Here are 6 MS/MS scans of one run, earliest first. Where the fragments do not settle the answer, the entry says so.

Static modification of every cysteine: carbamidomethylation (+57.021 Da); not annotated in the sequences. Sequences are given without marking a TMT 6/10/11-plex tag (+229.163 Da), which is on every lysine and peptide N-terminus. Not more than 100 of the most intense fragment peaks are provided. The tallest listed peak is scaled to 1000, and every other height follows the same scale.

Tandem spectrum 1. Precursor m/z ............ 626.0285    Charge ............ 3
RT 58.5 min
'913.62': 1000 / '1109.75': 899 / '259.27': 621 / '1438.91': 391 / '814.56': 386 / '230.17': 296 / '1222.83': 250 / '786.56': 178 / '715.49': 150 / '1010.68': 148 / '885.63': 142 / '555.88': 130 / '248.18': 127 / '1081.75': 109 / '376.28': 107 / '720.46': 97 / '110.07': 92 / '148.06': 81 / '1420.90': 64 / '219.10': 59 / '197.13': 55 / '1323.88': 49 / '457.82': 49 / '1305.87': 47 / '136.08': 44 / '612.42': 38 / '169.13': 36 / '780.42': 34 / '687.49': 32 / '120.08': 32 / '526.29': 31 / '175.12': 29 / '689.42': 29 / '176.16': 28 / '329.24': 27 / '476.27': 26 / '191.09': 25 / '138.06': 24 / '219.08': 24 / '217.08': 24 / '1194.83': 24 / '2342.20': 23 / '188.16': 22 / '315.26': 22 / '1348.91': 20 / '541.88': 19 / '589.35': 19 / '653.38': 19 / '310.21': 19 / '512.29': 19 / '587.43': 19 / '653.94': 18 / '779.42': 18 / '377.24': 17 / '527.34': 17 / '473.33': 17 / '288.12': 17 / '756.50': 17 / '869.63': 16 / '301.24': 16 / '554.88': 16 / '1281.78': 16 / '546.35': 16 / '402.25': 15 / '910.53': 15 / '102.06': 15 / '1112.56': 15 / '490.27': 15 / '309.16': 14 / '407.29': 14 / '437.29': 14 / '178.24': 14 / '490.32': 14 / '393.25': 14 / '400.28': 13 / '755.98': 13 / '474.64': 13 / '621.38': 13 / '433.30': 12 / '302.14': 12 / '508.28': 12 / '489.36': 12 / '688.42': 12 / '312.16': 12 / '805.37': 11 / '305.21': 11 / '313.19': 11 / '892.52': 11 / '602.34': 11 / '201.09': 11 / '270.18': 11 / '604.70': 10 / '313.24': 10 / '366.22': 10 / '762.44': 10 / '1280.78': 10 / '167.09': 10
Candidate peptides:
1. KQVVPVLTDAM(+15.99)AE selected as M+1 - near certain
Elemental formula: C77[13C]8H145N17[15N]2O25S; Bonds covered: 11 of 12; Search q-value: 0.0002
Annotation: 913.62 (b_4), 1109.75 (b_6), 1438.91 (b_9), 814.56 (b_3), 230.17 (intact tag), 1222.83 (b_7), 786.56 (a_3), 715.49 (b_2), 1010.68 (b_5), 885.63 (a_4), 1081.75 (a_6), 148.06 (y_1), 1420.90 (b_9-H2O), 219.10 (y_2), 197.13 (int. VP), 1323.88 (b_8), 1305.87 (b_8-H2O), 169.13 (int. VP-CO), 687.49 (a_2), 526.29 (int. PVLTD), 191.09 (int. AM(+15.99)-CO), 219.08 (int. AM(+15.99)), 217.08 (int. TD), 1194.83 (a_7), 310.21 (int. PVL), 587.43 (b_1), 288.12 (int. TDA), 102.06 (immonium E), 302.14 (y_3-CH4SO), 201.09 (y_2-H2O)

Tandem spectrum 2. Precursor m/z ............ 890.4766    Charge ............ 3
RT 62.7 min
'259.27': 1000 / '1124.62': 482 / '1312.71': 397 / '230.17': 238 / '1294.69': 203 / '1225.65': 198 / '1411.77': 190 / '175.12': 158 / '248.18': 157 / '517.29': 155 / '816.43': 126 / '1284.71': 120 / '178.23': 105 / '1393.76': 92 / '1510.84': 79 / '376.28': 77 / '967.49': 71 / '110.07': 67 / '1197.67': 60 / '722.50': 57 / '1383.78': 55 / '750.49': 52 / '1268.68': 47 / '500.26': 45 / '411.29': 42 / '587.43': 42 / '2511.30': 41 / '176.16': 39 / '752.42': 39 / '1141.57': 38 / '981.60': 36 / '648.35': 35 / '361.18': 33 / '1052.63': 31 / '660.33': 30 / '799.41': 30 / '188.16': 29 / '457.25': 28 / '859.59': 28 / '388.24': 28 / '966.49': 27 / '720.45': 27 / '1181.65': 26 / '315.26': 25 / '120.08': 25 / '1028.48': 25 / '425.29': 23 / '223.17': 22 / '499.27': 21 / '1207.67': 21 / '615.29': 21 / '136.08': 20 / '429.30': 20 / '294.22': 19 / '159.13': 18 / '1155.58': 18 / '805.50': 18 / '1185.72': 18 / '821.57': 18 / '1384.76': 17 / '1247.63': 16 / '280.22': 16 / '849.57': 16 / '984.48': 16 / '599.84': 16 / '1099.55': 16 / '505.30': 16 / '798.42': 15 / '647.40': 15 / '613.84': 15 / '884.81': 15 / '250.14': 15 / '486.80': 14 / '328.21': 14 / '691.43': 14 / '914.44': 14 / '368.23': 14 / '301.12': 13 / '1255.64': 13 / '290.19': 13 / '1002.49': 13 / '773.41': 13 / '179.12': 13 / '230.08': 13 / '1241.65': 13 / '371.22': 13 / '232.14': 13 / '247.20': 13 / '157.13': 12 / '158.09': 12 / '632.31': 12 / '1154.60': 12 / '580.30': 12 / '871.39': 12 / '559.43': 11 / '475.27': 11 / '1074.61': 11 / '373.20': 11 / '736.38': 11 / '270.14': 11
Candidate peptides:
1. KYVCDTSVVLNDALDEGRR selected as M+1 - near certain
Elemental formula: C108[13C]8H192N30[15N]2O37S; Bonds covered: 14 of 18; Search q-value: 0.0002
Annotation: 1124.62 (b_5), 1312.71 (b_7), 230.17 (intact tag), 1294.69 (b_7-H2O), 1411.77 (b_8), 175.12 (y_1), 517.29 (y_4), 816.43 (y_7), 1284.71 (a_7), 1393.76 (b_8-H2O), 1510.84 (b_9), 722.50 (a_2), 1383.78 (a_8), 750.49 (b_2), 500.26 (y_4-NH3), 587.43 (b_1), 1141.57 (y_10-NH3), 799.41 (y_7-NH3), 388.24 (y_3), 1028.48 (y_9-NH3), 425.29 (b_3^2+), 499.27 (y_4-H2O), 1207.67 (b_6-H2O), 615.29 (y_5-NH3), 136.08 (immonium Y), 294.22 (b_1^2+), 821.57 (a_3), 849.57 (b_3), 505.30 (b_4^2+), 798.42 (y_7-H2O), 250.14 (y_4-H2O^2+), 914.44 (y_8-NH3), 301.12 (int. NDA), 230.08 (int. ND), 371.22 (y_3-NH3), 158.09 (y_1-NH3), 632.31 (y_5), 559.43 (a_1), 373.20 (y_6^2+)

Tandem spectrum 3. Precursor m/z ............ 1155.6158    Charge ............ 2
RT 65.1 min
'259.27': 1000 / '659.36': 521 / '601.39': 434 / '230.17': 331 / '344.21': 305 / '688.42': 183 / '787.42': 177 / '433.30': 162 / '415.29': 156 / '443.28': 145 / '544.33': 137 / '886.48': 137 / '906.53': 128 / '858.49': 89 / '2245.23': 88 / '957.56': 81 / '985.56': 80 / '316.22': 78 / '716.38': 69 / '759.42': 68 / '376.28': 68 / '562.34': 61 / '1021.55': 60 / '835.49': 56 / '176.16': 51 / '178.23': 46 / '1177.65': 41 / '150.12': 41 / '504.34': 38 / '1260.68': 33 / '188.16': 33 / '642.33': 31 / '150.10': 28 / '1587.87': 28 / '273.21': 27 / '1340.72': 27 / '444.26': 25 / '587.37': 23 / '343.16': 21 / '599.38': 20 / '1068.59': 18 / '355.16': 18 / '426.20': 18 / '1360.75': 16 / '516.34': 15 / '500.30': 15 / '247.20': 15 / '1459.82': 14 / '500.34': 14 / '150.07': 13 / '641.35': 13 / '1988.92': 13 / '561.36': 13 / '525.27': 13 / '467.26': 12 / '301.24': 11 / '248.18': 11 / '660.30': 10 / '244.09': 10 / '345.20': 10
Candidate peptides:
1. NVTN(+0.98)GAVVM(+15.99)GVDAFSPAGK selected as M+1 - very likely
Elemental formula: C95[13C]8H167N23[15N]2O32S; Bonds covered: 17 of 18
Annotation: 659.36 (b_4), 601.39 (y_4), 230.17 (intact tag), 344.21 (b_1), 688.42 (y_5), 787.42 (b_6), 433.30 (y_2), 415.29 (a_2), 443.28 (b_2), 544.33 (b_3), 886.48 (b_7), 906.53 (y_7), 858.49 (a_7), 957.56 (a_8), 985.56 (b_8), 316.22 (a_1), 716.38 (b_5), 759.42 (a_6), 376.28 (y_1), 1021.55 (y_8), 835.49 (y_6), 1177.65 (y_10), 504.34 (y_3), 1260.68 (y_11-CH4SO), 642.33 (b_4-NH3), 343.16 (int. N(+0.98)GAV), 1068.59 (b_9-CH4SO), 516.34 (a_3), 641.35 (b_4-H2O), 244.09 (int. N(+0.98)GA)

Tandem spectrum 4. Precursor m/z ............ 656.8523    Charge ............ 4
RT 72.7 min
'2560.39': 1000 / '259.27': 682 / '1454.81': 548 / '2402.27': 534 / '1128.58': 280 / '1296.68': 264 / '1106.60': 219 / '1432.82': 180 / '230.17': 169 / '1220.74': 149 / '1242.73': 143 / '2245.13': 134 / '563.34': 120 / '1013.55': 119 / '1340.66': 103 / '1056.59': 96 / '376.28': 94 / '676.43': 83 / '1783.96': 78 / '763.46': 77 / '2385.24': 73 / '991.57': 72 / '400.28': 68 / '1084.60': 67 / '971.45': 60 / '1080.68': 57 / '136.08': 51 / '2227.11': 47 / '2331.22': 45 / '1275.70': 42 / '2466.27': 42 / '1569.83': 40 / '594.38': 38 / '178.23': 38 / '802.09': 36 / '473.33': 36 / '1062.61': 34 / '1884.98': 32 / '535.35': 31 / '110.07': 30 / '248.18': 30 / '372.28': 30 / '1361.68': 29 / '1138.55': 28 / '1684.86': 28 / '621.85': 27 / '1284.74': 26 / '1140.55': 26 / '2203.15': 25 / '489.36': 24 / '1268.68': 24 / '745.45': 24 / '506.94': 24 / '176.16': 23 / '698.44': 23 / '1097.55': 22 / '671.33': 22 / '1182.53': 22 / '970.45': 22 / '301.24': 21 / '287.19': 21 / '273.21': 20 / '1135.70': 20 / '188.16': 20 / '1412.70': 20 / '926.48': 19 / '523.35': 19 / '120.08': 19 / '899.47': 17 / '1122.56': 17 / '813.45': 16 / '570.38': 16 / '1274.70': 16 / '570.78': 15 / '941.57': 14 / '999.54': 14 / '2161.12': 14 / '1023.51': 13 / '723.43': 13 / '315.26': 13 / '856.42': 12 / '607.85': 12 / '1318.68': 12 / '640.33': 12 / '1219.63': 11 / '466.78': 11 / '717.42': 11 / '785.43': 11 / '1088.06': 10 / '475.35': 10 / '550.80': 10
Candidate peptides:
1. GLYLSIDDPDGM(+15.99)KEAFK with a sodium ion in place of a proton (+21.982 Da) (unlocalised) - very likely
Annotation: 1128.58 (b_8), 1432.82 (y_9-CH4SO), 230.17 (intact tag), 1220.74 (y_7-CH4SO), 563.34 (b_3), 1013.55 (b_7), 1340.66 (b_10), 376.28 (y_1), 676.43 (b_4), 763.46 (b_5), 400.28 (b_2), 1080.68 (y_5), 136.08 (immonium Y), 594.38 (y_3), 1884.98 (y_13-CH4SO), 535.35 (a_3), 372.28 (a_2), 1684.86 (y_11-CH4SO), 1284.74 (y_7), 745.45 (b_5-H2O), 287.19 (b_1), 523.35 (y_2), 120.08 (immonium F), 2161.12 (y_15-CH4SO), 723.43 (y_4)

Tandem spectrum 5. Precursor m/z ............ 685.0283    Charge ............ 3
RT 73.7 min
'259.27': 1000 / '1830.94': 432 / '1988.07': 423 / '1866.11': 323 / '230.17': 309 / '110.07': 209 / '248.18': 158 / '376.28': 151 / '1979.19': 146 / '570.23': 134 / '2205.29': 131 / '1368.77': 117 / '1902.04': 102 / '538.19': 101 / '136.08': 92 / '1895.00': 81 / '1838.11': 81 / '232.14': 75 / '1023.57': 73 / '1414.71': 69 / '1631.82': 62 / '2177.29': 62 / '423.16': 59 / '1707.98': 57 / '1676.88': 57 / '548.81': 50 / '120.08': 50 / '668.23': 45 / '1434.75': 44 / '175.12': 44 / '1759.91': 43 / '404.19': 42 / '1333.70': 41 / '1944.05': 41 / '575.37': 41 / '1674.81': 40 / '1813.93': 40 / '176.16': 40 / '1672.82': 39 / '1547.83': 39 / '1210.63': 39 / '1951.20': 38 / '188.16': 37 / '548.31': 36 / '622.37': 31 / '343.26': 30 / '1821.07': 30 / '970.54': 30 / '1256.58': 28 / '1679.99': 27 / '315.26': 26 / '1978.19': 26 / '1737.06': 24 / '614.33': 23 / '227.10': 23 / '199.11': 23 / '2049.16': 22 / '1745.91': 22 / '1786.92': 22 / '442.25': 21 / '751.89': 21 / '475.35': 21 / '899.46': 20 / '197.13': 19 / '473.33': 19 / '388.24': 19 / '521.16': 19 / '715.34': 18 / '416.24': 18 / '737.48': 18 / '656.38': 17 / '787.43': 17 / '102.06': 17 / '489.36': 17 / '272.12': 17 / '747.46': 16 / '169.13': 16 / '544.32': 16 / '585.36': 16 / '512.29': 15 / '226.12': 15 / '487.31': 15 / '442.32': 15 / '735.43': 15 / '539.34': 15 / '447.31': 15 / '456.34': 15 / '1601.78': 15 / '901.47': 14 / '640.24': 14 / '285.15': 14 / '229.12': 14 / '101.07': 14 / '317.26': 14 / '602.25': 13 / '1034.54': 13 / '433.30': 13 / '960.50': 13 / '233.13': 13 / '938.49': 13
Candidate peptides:
1. M(+15.99)EITFYPLTDAQK with a sodium ion in place of a proton (+21.982 Da); the site is not settled - toss-up
Annotation: 230.17 (intact tag), 376.28 (y_1), 136.08 (immonium Y), 1023.57 (y_7), 1414.71 (b_10-CH4SO), 1676.88 (y_12), 120.08 (immonium F), 1434.75 (y_10), 1333.70 (y_9), 575.37 (y_3), 1547.83 (y_11), 442.25 (b_2-CH4SO), 656.38 (b_4-CH4SO), 102.06 (immonium E), 512.29 (y_7^2+), 487.31 (y_2-NH3), 101.07 (immonium Q)

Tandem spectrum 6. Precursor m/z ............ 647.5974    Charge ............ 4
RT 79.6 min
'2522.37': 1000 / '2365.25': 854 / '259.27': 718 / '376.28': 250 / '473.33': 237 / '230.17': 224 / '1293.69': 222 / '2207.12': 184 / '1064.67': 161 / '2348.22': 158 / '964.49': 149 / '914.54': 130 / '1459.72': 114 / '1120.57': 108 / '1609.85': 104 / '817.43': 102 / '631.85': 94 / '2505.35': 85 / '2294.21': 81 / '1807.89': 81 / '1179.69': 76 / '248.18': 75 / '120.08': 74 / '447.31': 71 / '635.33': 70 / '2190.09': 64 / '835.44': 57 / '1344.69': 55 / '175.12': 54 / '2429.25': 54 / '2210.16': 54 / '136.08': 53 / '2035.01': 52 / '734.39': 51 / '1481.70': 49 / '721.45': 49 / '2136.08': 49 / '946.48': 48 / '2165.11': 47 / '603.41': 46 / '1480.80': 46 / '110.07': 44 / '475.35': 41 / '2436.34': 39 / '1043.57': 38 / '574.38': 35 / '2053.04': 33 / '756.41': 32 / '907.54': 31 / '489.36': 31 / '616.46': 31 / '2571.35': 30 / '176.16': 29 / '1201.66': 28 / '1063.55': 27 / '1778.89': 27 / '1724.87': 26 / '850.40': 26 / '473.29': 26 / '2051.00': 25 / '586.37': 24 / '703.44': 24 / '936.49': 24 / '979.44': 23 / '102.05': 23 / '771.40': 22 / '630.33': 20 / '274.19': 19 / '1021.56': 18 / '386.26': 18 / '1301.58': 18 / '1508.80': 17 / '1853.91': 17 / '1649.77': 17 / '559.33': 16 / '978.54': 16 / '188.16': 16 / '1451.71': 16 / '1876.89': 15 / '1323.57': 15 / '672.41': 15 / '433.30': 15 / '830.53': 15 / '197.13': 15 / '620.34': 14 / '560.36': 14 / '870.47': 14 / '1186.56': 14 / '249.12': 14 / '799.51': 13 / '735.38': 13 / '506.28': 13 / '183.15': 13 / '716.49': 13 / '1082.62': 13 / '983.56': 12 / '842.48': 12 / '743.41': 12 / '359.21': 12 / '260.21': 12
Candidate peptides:
1. M(+15.99)KEDEWDDVININLK, carrying a sodium ion in place of a proton (+21.982 Da) at an undetermined site - toss-up
Annotation: 376.28 (y_1), 230.17 (intact tag), 914.54 (b_4-CH4SO), 1609.85 (y_11), 1807.89 (b_11-CH4SO), 1179.69 (y_8), 1344.69 (b_7-CH4SO), 1481.70 (b_8-CH4SO), 603.41 (y_3), 1480.80 (y_10), 489.36 (y_2), 1724.87 (y_12), 102.05 (immonium E), 1853.91 (y_13), 978.54 (b_4), 830.53 (y_5), 799.51 (b_3-CH4SO), 716.49 (y_4)

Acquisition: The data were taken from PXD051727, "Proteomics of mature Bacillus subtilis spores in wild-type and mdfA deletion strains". Origin (species): Bacillus subtilis PY79. Spores lysed in 8 M urea, reduced with TCEP, alkylated with chloroacetamide, digested with LysC and trypsin, C18 desalted, TMT10plex labelled, high-pH reversed-phase fractionated into 8 fractions; nano-UPLC C18 with Orbitrap Fusion Lumos HCD data-dependent acquisition. Conditions of this sample: strain: PY79; material: mature spores; extract: high pH reversed-phase peptide fraction; fraction: 4. Cleavage enzyme: trypsin.